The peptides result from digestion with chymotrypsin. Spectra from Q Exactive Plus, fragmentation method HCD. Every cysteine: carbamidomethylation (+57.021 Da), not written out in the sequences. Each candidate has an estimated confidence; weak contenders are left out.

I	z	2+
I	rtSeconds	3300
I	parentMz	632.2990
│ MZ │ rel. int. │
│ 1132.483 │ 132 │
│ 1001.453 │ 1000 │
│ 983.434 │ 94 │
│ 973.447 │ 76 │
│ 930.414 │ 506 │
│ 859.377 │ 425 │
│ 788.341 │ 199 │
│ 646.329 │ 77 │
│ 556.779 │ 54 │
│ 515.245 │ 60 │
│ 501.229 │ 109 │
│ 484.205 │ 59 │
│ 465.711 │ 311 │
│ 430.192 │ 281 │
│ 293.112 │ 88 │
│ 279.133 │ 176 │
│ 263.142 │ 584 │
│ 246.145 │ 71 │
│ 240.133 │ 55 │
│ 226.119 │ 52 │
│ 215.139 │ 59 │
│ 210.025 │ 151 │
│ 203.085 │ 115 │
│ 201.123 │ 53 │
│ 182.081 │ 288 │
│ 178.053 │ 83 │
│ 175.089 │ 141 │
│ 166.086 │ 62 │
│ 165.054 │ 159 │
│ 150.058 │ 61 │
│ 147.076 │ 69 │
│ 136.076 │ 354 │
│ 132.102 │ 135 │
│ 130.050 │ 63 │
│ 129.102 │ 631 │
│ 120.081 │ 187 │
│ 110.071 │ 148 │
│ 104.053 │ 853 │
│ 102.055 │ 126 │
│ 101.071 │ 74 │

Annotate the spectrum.
132.102,y1 +L
263.142,y2 +M
515.245,b5
788.341,b8 +SGE
859.377,b9 +A
430.192,b9(2+)
930.414,b10 +A
465.711,b10(2+)
1001.453,b11 +A
501.229,b11(2+)
1132.483,b12 +M
983.434,b11-H2O
175.089,int AM-CO
203.085,int AM
102.055,immonium E
104.053,immonium M

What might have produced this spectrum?
KAEDASGEAAAML (confidence 99%)

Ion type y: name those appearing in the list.
y1 and y2.

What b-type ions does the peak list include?
b5, b8, b9, b10, b11 and b12.

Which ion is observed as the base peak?
Peak at m/z 1001.453, assigned b11: the first 11 residues (KAEDASGEAAA), charge 1+.

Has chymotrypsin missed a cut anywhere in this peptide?
No missed sites.